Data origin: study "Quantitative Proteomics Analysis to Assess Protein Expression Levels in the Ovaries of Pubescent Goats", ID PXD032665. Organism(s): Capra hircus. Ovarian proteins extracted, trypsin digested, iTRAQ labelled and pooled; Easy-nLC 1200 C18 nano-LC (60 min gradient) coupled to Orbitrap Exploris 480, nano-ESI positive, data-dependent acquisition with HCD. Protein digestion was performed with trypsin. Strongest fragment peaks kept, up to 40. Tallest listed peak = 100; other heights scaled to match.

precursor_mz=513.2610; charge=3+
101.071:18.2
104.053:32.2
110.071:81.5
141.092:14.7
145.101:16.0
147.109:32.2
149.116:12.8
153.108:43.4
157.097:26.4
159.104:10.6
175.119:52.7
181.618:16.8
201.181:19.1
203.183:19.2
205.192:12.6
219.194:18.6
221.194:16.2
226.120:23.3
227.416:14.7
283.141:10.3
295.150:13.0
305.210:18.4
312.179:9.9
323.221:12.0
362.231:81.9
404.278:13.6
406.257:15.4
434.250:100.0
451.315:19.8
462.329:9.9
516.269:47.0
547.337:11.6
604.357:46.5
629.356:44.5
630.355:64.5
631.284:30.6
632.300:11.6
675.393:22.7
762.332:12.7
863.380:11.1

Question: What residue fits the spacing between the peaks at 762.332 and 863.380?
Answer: The gap comes to 101.048. The residue that fits is threonine (T), residue mass 101.048.

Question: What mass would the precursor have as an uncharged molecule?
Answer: With 1.00728 as the proton mass, (m/z − 1.00728) × 3 = 1536.761 Da.

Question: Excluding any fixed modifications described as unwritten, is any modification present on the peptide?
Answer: Yes, this peptide has an iTRAQ 8-plex tag on the N-terminus.

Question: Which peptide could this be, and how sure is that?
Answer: {"[iTRAQ8plex]-ELGATMDGFHR": "99%"}

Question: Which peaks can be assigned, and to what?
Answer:
mz,ion
175.12,y1 +R
312.18,y2 +H
516.27,y4 +GF
631.28,y5 +D
762.33,y6 +M
863.38,y7 +T
434.25,b1 +[iTRAQ8plex]-E
547.34,b2 +L
604.36,b3 +G
675.39,b4 +A
295.15,y2-17
406.26,a1
104.05,imm(M)
110.07,imm(H)
305.21,tag ion

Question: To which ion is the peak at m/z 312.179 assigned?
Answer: At m/z 312.179: y2, corresponding to the last 2 residues (HR), charge 1+.

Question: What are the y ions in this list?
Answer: y1, y2, y4, y5, y6 and y7.

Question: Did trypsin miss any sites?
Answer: None.